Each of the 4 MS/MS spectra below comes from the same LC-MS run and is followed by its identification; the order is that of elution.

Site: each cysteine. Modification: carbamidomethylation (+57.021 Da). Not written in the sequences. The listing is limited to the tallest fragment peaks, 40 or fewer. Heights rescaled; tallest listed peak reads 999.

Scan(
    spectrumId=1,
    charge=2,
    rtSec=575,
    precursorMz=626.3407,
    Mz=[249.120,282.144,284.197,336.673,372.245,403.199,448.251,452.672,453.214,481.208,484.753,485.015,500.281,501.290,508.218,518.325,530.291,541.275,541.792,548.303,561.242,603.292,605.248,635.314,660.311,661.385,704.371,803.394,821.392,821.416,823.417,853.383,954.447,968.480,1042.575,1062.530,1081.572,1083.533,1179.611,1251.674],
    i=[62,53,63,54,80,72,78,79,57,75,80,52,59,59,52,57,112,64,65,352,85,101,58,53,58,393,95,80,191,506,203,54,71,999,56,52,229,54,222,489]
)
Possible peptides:
#1 AVIFCLSADKK	0.99
Fragment ions: {"y5": 548.30, "y6": 661.39, "y7": 821.42, "y8": 968.48, "y8 2+": 484.75, "y9": 1081.57, "b3": 284.20, "b6": 704.37, "y5-H2O": 530.29, "y7-H2O": 803.39, "p": 1251.67, "int. FCLS": 508.22}

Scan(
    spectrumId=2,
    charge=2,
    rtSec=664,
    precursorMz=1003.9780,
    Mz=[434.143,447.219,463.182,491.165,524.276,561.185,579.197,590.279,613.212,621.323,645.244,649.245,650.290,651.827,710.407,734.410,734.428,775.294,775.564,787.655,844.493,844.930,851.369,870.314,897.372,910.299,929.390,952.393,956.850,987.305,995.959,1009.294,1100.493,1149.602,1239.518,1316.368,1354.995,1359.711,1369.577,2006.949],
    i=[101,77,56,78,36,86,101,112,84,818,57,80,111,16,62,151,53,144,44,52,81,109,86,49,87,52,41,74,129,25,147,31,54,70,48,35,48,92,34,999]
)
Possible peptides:
#1 SSGSDGSAPINNSVIPVDYK	0.90
Fragment ions: {"y4": 524.28, "y5": 621.32, "y6": 734.41, "y16 2+": 844.93, "b8": 649.25}

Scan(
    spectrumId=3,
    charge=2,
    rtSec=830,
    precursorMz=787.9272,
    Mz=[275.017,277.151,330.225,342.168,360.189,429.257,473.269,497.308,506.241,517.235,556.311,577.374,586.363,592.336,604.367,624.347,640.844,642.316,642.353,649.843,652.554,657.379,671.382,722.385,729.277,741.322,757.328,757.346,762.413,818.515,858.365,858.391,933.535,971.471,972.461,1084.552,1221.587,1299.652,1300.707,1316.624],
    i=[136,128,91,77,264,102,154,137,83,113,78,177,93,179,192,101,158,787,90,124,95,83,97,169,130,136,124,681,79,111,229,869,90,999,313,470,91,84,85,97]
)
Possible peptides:
#1 LYTLILTDPDAPSR	0.90
Fragment ions: {"y6": 642.32, "y7": 757.35, "y8": 858.39, "y9": 971.47, "y10": 1084.55, "y12 2+": 649.84, "b2": 277.15, "b5": 604.37, "b7": 818.52, "b8": 933.54, "y12-H2O 2+": 640.84, "y13-H2O 2+": 722.39, "b3-H2O": 360.19, "b4-H2O": 473.27, "b5-H2O": 586.36}

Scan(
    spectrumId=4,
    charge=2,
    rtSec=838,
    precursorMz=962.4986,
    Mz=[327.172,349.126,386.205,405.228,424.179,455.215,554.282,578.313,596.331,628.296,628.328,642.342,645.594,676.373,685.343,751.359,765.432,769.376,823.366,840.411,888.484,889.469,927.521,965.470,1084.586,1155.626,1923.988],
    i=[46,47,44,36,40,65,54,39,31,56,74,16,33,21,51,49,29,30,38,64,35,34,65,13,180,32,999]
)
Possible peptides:
#1 [-17.0265]-QTLEVSQAPVIFSHSAAR	0.90
Fragment ions: {"y6": 628.33, "y8": 888.48, "y10": 1084.59, "y11": 1155.63, "y11 2+": 578.31, "y12 2+": 642.34, "b4": 455.22, "b5": 554.28, "b7": 769.38, "b8": 840.41, "b7-H2O": 751.36, "p": 1923.99, "int. VSQA": 386.21}

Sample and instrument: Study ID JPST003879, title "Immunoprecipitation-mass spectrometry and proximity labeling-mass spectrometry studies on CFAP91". Sample organism: Mus musculus. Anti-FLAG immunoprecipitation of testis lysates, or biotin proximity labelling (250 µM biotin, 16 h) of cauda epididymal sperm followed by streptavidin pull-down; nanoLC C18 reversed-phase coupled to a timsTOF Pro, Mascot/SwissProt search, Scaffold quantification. The sample: method: nanoLC-MS/MS, timsTOF Pro. Protein digestion was performed with trypsin.